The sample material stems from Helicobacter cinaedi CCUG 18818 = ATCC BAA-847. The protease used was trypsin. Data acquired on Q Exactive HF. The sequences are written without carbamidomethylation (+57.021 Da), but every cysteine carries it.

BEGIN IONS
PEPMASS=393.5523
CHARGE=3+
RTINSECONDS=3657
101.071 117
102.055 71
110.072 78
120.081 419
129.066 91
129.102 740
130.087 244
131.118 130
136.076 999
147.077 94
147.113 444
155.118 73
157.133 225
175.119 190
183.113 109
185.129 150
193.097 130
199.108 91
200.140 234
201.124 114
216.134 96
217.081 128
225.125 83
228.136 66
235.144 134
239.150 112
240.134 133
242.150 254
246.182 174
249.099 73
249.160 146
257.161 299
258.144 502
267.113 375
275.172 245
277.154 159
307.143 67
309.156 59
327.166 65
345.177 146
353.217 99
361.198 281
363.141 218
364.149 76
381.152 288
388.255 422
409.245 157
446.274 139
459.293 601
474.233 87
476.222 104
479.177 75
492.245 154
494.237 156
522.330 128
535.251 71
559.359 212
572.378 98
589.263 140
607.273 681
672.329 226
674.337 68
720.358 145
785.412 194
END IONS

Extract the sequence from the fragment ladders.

The precursor at m/z 393.5523, charge 3+, has a neutral mass of 1177.635 Da.

y ladder as read from the C-terminus, with water plus a proton (19.018) as the base:
y1 147.113: +128.095 = K
y2 275.172: +128.059 = Q
y3 388.255: +113.083 = L/I
y4 459.293: +71.038 = A
y5 572.378: +113.085 = L/I
Remainder from the last y ion to MH+: 606.26 = a stretch that the mass alone does not identify

b series, reading in from the N-terminus, initial value a proton (1.007):
b2 216.134: +215.127 = a gap that could be K + S
b3 345.177: +129.043 = E
b4 492.245: +147.068 = F
b5 607.273: +115.028 = D
b6 720.358: +113.085 = L/I

So far the sequence reads {215.127}EFDLALQK, with masses in place of the unread parts. L is written for L/I.

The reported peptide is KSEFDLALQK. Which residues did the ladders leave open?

- KS: calculated 215.127, observed 215.127
Whole peptide: calculated 1177.634 Da, measured 1177.635.

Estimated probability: 99%
Peaks accounted for:
ion	m/z
imm(Q)	101.071
imm(E)	102.055
imm(F)	120.081
y1-H2O	129.102
y1-NH3	130.087
y1	147.113
b2-NH3	199.108
b2	216.134
y2-H2O	257.161
y2-NH3	258.144
y2	275.172
b3-H2O	327.166
b3	345.177
internal SEF	364.149
y3	388.255
y4	459.293
b4-H2O	474.233
internal SEFD	479.177
b4	492.245
y5	572.378
b5-H2O	589.263
b5	607.273
b6	720.358